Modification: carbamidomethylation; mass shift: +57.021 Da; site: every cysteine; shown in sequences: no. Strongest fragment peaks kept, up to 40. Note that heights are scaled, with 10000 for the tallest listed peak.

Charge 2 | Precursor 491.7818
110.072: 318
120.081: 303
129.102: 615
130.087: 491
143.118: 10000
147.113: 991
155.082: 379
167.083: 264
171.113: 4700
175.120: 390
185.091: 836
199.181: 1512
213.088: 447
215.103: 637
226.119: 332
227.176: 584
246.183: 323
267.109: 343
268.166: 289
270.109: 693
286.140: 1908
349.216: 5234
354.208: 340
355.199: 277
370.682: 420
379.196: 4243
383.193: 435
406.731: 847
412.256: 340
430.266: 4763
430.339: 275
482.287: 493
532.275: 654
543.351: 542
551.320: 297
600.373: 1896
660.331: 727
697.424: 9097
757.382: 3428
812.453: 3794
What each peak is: 147.113 -> y1 +K; 246.183 -> y2 +V; 430.266 -> y4 +PS; 543.351 -> y5 +L; 600.373 -> y6 +G; 697.424 -> y7 +P; 349.216 -> y7^2; 812.453 -> y8 +D; 406.731 -> y8^2; 171.113 -> b2 +AV; 286.140 -> b3 +D; 383.193 -> b4 +P; 129.102 -> y1-H2O; 130.087 -> y1-NH3; 412.256 -> y4-H2O; 143.118 -> a2; 355.199 -> a4; 155.082 -> internal PG; 167.083 -> internal PS-H2O; 185.091 -> internal PS; 213.088 -> internal DP; 215.103 -> internal VD; 268.166 -> internal PGL; 270.109 -> internal DPG; 551.320 -> internal PGLPSV
Peptide candidates:
  AVDPGLPSVK	99%
Calculated mass: 981.5495 Da
Error: -0.5 ppm
Explained intensity: 78%
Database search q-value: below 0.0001
Source protein: Methyl-CpG-binding domain protein 1 (MBD1, Q9UIS9)
Residues: 529-538
Species: Homo sapiens
Order taken from the database: A1-V2, P7-S8

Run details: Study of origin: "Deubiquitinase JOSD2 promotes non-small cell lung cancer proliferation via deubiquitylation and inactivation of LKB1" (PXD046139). Sample source (organism): Homo sapiens. Recorded for this sample: material: cell lysate affinity pull-down. Digestion protease: trypsin. Measured on Q Exactive Plus (HCD).